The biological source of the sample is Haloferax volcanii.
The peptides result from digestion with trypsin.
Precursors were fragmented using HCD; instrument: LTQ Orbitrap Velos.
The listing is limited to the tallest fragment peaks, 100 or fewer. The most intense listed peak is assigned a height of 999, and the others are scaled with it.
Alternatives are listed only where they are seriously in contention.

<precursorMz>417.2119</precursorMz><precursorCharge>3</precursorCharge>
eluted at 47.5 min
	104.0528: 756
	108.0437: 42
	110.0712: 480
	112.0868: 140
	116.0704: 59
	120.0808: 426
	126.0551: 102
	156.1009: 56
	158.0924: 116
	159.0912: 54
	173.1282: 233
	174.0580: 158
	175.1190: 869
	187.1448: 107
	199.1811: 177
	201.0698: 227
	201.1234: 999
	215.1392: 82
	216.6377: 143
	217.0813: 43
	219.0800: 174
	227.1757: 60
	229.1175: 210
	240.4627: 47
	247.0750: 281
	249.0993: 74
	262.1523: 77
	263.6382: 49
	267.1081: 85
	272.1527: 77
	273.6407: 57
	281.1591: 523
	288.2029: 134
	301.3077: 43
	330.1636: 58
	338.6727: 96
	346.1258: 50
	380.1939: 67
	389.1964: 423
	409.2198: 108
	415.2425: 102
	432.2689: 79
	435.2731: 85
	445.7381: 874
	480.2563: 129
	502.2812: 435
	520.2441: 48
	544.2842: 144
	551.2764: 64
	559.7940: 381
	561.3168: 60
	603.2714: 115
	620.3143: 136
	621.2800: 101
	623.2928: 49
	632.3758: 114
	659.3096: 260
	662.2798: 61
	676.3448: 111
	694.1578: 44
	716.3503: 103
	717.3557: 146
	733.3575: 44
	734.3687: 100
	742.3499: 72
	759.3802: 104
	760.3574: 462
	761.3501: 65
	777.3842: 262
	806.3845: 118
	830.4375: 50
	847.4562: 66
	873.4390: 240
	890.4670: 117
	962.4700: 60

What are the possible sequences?
MDILTDETRR 99%

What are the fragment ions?
104.0528 immonium M | 112.0868 immonium R-NH3 | 158.0924 y1-NH3 | 175.1190 y1 | 187.1448 int LT-CO | 199.1811 int IL-CO | 201.1234 int DI-CO | 215.1392 int LT | 216.6377 y3++ | 217.0813 int TD | 219.0800 a2 | 227.1757 int IL | 229.1175 int DI | 247.0750 b2 | 272.1527 y4-H2O++ | 281.1591 y4++ | 330.1636 int LTD | 338.6727 y5++ | 346.1258 int TDE | 380.1939 y6-H2O++ | 389.1964 y6++ | 415.2425 y3-NH3 | 432.2689 y3 | 445.7381 y7++ | 502.2812 y8++ | 544.2842 y4-NH3 | 551.2764 y9-NH3++ | 559.7940 y9++ | 561.3168 y4 | 659.3096 y5-NH3 | 676.3448 y5 | 759.3802 y6-H2O | 760.3574 y6-NH3 | 777.3842 y6 | 873.4390 y7-NH3 | 890.4670 y7

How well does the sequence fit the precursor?
m/z (calc) = 417.2117; error = +0.5 ppm.